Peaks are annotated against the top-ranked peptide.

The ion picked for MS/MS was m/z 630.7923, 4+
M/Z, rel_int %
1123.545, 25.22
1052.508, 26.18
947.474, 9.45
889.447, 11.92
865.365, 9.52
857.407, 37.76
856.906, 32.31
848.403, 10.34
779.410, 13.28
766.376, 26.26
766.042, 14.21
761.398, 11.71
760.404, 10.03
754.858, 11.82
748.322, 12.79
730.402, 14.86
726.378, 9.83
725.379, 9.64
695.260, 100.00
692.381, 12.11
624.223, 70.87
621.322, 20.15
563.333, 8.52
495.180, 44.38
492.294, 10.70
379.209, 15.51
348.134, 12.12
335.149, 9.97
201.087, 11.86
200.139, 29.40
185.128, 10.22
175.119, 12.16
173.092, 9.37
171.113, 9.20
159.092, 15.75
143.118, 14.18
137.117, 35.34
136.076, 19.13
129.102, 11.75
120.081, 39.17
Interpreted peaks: 175.12 (y(1)) | 335.15 (y(2)) | 495.18 (y(3)) | 624.22 (y(4)) | 695.26 (y(5)) | 348.13 (y(5)++) | 865.37 (y(7)) | 379.21 (b(3)) | 492.29 (b(4)) | 563.33 (b(5)) | 779.41 (b(7)) | 754.86 (b(14)++) | 856.91 (b(16)++) | 761.40 (b(7)-H2O) | 947.47 (b(8)-H2O) | 143.12 (internal-GL-CO) | 171.11 (internal-GL) | 173.09 (internal-AE-CO) | 185.13 (internal-LA) | 201.09 (internal-AE) | 120.08 (imm. F) | 159.09 (imm. W) | 857.41 (b(16)++ 13C)
Ranked matches:
1. LQHLAESWGGKEN[+0.9840]GFGLAEC[+57.0215]C[+57.0215]R, near certain, 99%
Modified residues: deamidation on N13, carbamidomethylation on C20 and carbamidomethylation on C21
Formula: C107H162N32O35S2
Backbone bonds with an ion: 12 of 21
Protein match: E3 ubiquitin-protein ligase HUWE1 (HUWE1, Q7Z6Z7)
Residues: 163-184
Taxon: Homo sapiens
Measured neutral mass: 2519.140 Da
Order taken from the database: L1-H3, E6-S7, W8-G14

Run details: Sample origin: Homo sapiens. The sample: material: FFPE prostate tissue; extract: whole cell protein extract; method: super-SILAC spike-in, SAX fractionation, Q Exactive. Digest: trypsin. The experiment used HCD for fragmentation.